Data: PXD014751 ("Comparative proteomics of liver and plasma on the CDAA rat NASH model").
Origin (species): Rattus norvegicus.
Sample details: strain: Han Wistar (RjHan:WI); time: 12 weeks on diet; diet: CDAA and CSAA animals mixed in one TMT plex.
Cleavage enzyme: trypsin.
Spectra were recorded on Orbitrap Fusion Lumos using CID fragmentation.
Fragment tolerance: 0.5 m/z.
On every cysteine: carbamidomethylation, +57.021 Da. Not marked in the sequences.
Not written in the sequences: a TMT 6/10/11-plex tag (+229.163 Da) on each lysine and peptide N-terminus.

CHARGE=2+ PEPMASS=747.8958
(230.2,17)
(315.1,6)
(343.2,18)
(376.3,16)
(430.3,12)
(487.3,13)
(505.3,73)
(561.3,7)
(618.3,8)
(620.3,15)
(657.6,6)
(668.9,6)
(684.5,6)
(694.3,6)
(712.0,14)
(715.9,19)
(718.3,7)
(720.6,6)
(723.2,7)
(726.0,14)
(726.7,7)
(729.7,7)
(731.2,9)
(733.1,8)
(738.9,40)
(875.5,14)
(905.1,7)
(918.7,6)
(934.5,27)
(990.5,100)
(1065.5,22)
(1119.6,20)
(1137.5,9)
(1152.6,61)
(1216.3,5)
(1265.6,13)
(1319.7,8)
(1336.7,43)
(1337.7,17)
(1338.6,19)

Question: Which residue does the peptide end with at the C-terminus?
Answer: Lysine, symbol K.

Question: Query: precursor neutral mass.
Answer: With 1.00728 as the proton mass, (m/z − 1.00728) × 2 = 1493.777 Da.

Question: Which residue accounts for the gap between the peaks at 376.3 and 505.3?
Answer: The residue mass of glutamate (E) is 129.0, which matches the gap of 129.0.

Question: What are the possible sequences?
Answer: ISMGQEDEK (almost certain, 99%)

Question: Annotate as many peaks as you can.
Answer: 315.1 = a1, 343.2 = b1, 376.3 = y1, 430.3 = b2, 487.3 = y2-H2O, 505.3 = y2, 561.3 = b3, 618.3 = b4, 620.3 = y3, 738.9 = p-H2O^2+, 875.5 = b6, 934.5 = y6, 990.5 = b7, 1065.5 = y7, 1119.6 = b8, 1152.6 = y8

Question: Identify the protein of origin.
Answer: Ornithine transcarbamylase, mitochondrial (Otc, P00481), residues 266 to 274.

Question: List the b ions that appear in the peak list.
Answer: b1, b2, b3, b4, b6, b7 and b8.

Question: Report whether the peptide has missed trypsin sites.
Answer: None.

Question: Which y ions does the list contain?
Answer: y1, y2, y3, y6, y7 and y8.